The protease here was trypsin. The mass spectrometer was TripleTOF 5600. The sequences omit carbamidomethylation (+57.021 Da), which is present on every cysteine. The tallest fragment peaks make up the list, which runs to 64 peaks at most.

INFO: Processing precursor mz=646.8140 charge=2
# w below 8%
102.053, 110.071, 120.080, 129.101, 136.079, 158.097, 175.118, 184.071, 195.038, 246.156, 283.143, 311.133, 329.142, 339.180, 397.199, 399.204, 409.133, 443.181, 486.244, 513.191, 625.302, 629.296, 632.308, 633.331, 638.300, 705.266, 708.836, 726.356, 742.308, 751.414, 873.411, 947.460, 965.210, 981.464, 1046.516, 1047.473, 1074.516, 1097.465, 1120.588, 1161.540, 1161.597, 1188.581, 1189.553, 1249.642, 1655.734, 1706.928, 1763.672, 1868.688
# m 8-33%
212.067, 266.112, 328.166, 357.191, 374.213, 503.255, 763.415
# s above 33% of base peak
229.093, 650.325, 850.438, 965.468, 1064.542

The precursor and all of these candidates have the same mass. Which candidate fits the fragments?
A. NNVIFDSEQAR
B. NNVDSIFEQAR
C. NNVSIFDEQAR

Choice B (NNVDSIFEQAR).

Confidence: confident, 99%
Interpreted peaks:
- 120.080: Imm-F
- 175.118: y1
- 212.067: b2-NH3
- 229.093: b2
- 246.156: y2
- 311.133: b3-NH3
- 328.166: b3
- 357.191: y3-NH3
- 374.213: y3
- 443.181: b4
- 503.255: y4
- 513.191: b5-NH3
- 625.302: b6-H2O
- 632.308: y5-H2O
- 638.300: precursor-NH3++
- 650.325: y5
- 763.415: y6
- 850.438: y7
- 947.460: y8-H2O
- 965.468: y8
- 1046.516: y9-H2O
- 1047.473: b9
- 1064.542: y9
- 1161.540: y10-NH3